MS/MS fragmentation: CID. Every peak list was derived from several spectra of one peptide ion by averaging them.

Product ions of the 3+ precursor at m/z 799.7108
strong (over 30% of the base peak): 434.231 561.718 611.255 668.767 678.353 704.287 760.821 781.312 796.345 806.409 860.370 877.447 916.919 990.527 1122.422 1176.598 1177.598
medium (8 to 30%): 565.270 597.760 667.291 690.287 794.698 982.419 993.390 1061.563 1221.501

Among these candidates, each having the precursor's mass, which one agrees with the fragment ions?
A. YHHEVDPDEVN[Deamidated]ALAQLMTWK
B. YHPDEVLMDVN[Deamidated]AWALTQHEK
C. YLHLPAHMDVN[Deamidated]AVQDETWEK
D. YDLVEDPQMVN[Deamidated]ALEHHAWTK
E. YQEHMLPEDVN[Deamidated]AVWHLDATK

Answer A: YHHEVDPDEVN[Deamidated]ALAQLMTWK. Matched b and y ions by option: 21 for A, 0 for B, 1 for C, 2 for D and 2 for E.

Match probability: 0.99
Identified fragments: 434.231 y3, 565.270 y4, 678.353 y5, 806.409 y6, 877.447 y7, 990.527 y8, 1061.563 y9, 1176.598 y10, 781.312 b6, 993.390 b8, 1122.422 b9, 561.718 b9(2+), 1221.501 b10, 611.255 b10(2+), 668.767 b11(2+), 704.287 b12(2+), 760.821 b13(2+), 796.345 b14(2+), 860.370 b15(2+), 916.919 b16(2+), 982.419 b17(2+), 1177.598 y10 M+1